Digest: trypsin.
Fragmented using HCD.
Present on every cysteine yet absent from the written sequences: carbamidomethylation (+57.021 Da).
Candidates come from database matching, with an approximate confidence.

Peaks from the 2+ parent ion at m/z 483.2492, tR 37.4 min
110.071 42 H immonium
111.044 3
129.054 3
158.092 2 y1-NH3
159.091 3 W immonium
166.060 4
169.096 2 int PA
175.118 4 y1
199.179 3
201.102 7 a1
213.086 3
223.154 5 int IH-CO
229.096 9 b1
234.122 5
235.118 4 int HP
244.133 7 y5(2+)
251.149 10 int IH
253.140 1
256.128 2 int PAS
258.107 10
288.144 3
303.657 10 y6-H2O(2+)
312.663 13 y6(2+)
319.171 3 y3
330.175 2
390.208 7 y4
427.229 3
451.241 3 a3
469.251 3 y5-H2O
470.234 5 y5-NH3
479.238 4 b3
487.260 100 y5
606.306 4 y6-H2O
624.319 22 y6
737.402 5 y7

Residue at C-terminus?
R, arginine.

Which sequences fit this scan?
[Acetyl]-WIHPASGR
Reliability: 99%
Other candidates: -

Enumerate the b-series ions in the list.
b1 and b3.

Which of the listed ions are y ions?
y1, y3, y4, y5, y6 and y7.

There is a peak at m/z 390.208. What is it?
m/z 390.208 represents y4, namely the last 4 residues (ASGR), charge 1+.